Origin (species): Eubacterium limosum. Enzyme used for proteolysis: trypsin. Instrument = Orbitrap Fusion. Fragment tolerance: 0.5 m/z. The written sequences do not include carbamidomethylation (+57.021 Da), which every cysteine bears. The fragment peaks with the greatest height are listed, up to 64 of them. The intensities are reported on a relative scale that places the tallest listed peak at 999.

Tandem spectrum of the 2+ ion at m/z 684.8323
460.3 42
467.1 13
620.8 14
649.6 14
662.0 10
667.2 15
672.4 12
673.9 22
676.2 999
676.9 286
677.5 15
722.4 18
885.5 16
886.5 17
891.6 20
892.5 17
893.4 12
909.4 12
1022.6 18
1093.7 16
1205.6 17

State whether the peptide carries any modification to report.
Nope.

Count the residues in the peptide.
11 residues.

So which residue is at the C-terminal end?
That is lysine (K).

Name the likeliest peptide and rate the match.
QFAHYFDLAEK
Est. probability: 99%
Other possibilities: n/a

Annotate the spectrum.
y4: 460.3
p-H2O²⁺: 676.2
b7-H2O: 891.6